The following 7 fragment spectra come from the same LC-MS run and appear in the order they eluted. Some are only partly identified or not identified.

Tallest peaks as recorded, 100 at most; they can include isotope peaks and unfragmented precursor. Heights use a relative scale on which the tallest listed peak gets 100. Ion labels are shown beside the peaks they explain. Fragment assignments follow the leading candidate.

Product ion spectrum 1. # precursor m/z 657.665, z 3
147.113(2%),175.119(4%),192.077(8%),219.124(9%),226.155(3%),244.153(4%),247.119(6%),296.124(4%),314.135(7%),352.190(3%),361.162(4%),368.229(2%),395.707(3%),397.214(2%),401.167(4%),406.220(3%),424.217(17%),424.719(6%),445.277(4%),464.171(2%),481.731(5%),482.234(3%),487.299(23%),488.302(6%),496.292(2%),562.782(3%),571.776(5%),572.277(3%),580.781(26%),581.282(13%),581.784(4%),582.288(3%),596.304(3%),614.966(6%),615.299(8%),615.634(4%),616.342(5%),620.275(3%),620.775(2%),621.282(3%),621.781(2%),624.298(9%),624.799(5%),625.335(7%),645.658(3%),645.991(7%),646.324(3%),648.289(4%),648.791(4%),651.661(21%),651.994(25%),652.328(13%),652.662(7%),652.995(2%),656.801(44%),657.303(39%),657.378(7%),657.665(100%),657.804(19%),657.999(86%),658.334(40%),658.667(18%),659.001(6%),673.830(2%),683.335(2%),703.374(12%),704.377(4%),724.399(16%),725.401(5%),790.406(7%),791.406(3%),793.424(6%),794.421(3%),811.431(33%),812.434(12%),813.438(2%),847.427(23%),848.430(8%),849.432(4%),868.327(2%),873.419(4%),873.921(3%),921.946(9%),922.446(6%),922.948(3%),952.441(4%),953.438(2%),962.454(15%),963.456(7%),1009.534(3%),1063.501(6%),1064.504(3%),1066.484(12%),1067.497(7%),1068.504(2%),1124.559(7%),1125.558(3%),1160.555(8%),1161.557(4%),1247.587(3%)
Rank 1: none found

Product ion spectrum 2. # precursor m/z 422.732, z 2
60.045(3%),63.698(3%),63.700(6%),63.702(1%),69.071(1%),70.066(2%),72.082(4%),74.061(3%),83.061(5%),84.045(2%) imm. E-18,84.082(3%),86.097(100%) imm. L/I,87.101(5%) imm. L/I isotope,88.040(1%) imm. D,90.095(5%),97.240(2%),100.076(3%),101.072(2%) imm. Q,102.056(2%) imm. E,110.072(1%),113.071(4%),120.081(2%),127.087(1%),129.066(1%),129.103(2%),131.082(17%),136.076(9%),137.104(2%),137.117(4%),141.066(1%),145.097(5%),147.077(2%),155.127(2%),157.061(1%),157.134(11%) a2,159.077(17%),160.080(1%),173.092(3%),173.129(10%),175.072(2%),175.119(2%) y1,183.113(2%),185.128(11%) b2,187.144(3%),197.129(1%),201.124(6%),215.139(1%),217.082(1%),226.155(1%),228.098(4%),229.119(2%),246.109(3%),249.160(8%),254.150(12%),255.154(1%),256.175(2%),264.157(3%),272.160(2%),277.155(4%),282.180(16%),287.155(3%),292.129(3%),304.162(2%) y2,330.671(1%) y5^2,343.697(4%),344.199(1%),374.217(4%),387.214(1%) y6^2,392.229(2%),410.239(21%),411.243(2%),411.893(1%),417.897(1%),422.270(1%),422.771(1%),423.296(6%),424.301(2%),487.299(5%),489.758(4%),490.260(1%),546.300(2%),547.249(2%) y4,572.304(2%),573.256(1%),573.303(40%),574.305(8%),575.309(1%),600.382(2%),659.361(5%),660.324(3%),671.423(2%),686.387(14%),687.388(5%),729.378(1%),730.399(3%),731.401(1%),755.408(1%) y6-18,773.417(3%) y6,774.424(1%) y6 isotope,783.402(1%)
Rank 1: ALLQDER (0.45)

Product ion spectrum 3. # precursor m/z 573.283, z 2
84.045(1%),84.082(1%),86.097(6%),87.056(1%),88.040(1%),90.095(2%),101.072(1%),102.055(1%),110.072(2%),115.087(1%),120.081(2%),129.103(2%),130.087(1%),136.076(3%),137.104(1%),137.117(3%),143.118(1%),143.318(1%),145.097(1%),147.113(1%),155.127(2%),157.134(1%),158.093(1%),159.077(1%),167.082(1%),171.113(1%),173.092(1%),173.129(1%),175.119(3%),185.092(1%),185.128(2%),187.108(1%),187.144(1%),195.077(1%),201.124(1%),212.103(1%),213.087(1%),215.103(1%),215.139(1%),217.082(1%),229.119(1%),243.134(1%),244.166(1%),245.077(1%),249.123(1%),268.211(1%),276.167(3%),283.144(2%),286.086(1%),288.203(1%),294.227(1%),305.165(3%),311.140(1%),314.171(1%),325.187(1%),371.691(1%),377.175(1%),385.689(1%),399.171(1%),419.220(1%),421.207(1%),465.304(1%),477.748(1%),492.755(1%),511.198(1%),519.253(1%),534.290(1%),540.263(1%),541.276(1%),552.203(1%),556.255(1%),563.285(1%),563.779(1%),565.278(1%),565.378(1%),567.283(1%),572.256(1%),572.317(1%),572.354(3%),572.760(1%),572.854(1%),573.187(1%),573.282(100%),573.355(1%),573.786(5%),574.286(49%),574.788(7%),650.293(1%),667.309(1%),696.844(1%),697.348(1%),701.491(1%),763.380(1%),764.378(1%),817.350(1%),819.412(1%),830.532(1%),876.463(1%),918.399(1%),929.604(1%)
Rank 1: no peptide assigned

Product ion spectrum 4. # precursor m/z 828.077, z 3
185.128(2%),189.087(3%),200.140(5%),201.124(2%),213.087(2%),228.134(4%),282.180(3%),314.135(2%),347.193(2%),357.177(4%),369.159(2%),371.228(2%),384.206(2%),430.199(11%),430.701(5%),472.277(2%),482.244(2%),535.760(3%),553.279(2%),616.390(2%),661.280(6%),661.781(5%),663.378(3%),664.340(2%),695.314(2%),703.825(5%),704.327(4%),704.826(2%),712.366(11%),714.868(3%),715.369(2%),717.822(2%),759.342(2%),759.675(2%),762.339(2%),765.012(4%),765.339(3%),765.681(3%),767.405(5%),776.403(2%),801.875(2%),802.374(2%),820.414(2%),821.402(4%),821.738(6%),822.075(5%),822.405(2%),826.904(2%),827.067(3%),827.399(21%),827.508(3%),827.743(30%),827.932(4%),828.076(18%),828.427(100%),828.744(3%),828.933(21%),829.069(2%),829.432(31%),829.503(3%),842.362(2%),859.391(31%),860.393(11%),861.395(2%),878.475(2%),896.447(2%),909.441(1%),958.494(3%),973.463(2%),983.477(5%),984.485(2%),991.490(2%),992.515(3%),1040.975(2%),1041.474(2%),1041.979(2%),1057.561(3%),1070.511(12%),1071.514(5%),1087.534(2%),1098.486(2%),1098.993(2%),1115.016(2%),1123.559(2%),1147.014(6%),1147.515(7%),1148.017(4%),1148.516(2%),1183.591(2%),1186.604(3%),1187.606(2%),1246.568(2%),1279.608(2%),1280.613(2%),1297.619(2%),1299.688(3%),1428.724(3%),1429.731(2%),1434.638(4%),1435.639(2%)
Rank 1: no confident match

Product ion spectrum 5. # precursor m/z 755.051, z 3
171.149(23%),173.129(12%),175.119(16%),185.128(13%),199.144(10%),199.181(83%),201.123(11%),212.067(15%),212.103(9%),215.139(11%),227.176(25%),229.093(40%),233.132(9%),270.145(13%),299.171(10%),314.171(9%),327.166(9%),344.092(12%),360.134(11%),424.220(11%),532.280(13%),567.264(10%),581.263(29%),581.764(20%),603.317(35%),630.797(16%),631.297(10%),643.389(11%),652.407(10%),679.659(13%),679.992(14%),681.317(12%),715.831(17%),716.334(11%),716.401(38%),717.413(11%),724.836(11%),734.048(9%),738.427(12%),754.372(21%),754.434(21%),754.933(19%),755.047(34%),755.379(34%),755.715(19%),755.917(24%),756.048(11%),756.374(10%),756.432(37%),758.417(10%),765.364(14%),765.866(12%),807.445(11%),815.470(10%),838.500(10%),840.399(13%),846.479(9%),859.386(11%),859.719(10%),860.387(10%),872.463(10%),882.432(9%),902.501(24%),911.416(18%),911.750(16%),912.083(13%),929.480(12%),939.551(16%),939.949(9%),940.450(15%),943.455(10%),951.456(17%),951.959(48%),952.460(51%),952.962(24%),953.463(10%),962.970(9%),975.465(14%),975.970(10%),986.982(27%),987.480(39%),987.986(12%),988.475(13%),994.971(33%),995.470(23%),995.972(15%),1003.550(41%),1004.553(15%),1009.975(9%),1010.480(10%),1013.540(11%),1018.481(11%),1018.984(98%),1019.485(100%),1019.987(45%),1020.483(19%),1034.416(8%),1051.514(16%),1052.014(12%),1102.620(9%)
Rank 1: no reliable match

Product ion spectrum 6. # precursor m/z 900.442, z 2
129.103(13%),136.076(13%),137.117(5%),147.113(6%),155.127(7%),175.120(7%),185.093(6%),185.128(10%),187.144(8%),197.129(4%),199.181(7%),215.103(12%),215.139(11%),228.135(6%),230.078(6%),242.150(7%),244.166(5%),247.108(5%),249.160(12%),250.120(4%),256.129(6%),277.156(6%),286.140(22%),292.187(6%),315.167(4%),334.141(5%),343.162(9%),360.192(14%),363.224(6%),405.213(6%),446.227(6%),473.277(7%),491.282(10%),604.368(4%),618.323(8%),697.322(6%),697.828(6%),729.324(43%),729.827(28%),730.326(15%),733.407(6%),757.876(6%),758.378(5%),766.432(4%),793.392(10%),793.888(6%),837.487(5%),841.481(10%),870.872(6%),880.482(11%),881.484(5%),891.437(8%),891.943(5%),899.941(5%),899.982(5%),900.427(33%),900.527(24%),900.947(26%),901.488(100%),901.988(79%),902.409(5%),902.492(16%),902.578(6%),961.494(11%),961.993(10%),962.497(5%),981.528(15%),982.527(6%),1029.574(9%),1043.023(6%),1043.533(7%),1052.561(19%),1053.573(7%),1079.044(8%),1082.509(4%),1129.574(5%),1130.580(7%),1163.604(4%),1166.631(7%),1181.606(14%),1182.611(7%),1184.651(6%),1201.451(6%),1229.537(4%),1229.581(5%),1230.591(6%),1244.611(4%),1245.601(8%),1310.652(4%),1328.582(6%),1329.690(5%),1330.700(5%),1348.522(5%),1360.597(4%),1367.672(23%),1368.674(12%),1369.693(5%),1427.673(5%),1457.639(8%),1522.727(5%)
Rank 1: unknown

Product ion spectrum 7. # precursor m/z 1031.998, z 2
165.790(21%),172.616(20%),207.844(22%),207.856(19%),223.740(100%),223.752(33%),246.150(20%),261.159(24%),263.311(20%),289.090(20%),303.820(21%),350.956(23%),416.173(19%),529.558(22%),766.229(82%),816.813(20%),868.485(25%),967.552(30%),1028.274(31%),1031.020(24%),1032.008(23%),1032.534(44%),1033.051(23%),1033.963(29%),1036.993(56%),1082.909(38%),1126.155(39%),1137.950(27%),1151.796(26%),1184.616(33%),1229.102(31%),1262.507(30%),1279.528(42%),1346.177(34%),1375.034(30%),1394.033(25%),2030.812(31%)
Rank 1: no peptide assigned

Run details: The sample was prepared from Drosophila melanogaster. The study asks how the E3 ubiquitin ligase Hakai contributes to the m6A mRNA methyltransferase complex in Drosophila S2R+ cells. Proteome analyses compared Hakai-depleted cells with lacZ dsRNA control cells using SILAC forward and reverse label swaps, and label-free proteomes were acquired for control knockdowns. The proteins underwent trypsin digestion. Measured on Q Exactive Plus (HCD).